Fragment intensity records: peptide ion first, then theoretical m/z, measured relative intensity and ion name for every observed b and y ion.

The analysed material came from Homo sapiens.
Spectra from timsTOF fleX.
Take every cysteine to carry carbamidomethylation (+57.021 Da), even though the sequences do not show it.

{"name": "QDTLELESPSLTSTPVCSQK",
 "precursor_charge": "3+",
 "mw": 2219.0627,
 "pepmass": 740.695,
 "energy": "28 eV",
 "mz_array": [345.140, 458.225, 522.234, 718.355, 817.409, 881.930, 938.472],
 "intensity_array": [60, 85, 70, 72, 50, 88, 100],
 "assignment": ["b3", "b4", "y4", "y6", "y15++", "y16++", "y17++"]}

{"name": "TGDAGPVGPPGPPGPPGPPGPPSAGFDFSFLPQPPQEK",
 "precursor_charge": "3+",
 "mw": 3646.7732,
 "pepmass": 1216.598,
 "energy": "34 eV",
 "mz_array": [598.283, 598.320, 655.305, 823.431, 906.432, 936.515, 994.991, 1072.028, 1157.559, 1371.682, 1497.245],
 "intensity_array": [100, 46, 30, 22, 48, 42, 77, 50, 21, 26, 35],
 "assignment": ["b7", "y5", "b8", "y7", "b11", "y8", "y18++", "y20++", "b14", "y27++", "y30++"]}

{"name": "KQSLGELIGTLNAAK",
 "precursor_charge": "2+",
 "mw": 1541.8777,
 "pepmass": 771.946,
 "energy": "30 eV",
 "mz_array": [514.298, 643.341, 674.383, 869.509, 900.551, 1199.699, 1286.731, 1325.742],
 "intensity_array": [67, 66, 48, 36, 20, 28, 100, 75],
 "assignment": ["b5", "b6", "y7", "b8", "y9", "y12", "y13", "b13"]}

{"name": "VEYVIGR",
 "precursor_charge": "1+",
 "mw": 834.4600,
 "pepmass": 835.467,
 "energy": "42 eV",
 "mz_array": [229.118, 392.182, 444.293, 491.250, 604.334, 607.356, 661.356],
 "intensity_array": [56, 89, 69, 74, 100, 97, 87],
 "assignment": ["b2", "b3", "y4", "b4", "b5", "y5", "b6"]}

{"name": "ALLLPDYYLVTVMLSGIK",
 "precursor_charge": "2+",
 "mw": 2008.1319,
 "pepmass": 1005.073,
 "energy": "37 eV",
 "mz_array": [260.197, 298.213, 411.297, 747.443, 786.440, 848.491, 949.503, 1060.643, 1598.850],
 "intensity_array": [93, 97, 100, 31, 73, 58, 92, 52, 61],
 "assignment": ["y2", "b3", "b4", "y7", "b7", "y8", "b8", "y10", "y14"]}

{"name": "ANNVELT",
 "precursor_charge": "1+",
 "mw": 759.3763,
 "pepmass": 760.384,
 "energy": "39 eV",
 "mz_array": [300.130, 362.192, 399.199, 528.241, 641.325, 689.346],
 "intensity_array": [80, 45, 73, 100, 61, 66],
 "assignment": ["b3", "y3", "b4", "b5", "b6", "y6"]}

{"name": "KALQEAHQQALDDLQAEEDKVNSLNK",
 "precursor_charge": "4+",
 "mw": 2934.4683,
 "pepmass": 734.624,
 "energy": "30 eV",
 "mz_array": [261.156, 374.240, 401.743, 453.743, 461.272, 517.773, 553.291, 570.325, 575.315, 609.833, 623.817, 641.362, 667.347, 674.383, 687.847, 724.860, 744.389, 778.421, 781.402, 801.902, 802.478, 859.416, 880.950, 906.479, 915.958, 917.505, 945.471, 951.476, 1009.993, 1015.505, 1034.538, 1046.548, 1067.506, 1079.535, 1175.590, 1183.583, 1246.627, 1281.625],
 "intensity_array": [51, 65, 37, 83, 41, 68, 100, 61, 46, 64, 29, 33, 33, 27, 43, 74, 89, 55, 51, 43, 37, 55, 49, 8, 72, 59, 53, 39, 37, 37, 34, 14, 6, 83, 40, 19, 46, 7],
 "assignment": ["y2", "y3", "y7++", "b8++", "y4", "b9++", "b10++", "b5", "y5", "b11++", "y11++", "b6", "b12++", "y6", "y12++", "b13++", "y13++", "b7", "b14++", "y14++", "y7", "y15++", "b16++", "b8", "y16++", "y8", "b17++", "y17++", "b18++", "y18++", "b9", "y9", "b19++", "y19++", "y10", "y21++", "y11", "b23++"]}

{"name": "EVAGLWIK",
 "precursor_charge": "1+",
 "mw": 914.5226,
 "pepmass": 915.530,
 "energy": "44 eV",
 "mz_array": [357.177, 446.276, 470.261, 656.340, 687.419, 769.424, 786.487],
 "intensity_array": [54, 29, 98, 100, 22, 30, 28],
 "assignment": ["b4", "y3", "b5", "b6", "y6", "b7", "y7"]}

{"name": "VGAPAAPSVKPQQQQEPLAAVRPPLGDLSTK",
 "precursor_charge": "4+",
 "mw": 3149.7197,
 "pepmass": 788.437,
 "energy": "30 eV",
 "mz_array": [467.261, 662.883, 680.373, 733.409, 767.951, 832.473, 896.502, 927.515, 1137.116, 1294.719, 1534.895],
 "intensity_array": [100, 31, 21, 45, 23, 47, 47, 17, 20, 19, 21],
 "assignment": ["b6", "y13++", "b14++", "y7", "y15++", "y16++", "y17++", "y9", "y21++", "b26++", "y15"]}

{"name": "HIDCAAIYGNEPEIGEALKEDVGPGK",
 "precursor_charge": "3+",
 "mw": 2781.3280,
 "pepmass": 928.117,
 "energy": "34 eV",
 "mz_array": [251.150, 597.245, 668.282, 721.380, 781.366, 919.960, 944.429, 1058.034, 1163.536, 1199.627, 1213.071, 1244.536, 1266.600, 1290.108, 1318.619],
 "intensity_array": [65, 62, 60, 48, 23, 100, 57, 63, 89, 24, 48, 51, 46, 19, 69],
 "assignment": ["b2", "b5", "b6", "y14++", "b7", "y18++", "b8", "y20++", "b21++", "y12", "b22++", "b11", "y24++", "b24++", "b25++"]}